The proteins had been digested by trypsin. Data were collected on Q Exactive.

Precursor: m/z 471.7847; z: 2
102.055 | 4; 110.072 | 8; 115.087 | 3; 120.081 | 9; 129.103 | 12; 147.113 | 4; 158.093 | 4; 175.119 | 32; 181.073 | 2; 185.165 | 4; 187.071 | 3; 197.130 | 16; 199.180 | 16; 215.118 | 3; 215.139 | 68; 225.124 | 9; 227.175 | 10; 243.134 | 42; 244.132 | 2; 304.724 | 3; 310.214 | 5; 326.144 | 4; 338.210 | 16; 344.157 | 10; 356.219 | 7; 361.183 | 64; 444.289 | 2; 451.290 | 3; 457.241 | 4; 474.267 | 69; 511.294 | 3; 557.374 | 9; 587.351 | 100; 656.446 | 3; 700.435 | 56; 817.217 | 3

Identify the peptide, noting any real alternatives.
ELILLGER
Conf.: high

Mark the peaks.
175.12: y1 | 361.18: y3 | 474.27: y4 | 587.35: y5 | 700.44: y6 | 243.13: b2 | 356.22: b3 | 158.09: y1-NH3 | 344.16: y3-NH3 | 457.24: y4-NH3 | 225.12: b2-H2O | 338.21: b3-H2O | 451.29: b4-H2O | 102.06: a1 | 215.14: a2 | 187.07: GE internal | 199.18: LI-CO internal | 227.18: LI internal

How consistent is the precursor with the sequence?
The theoretical value, m/z 471.7846, yields a relative error of +0.3 ppm.

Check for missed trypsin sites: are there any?
Missed sites: 0.

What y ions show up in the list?
y1, y3, y4, y5 and y6.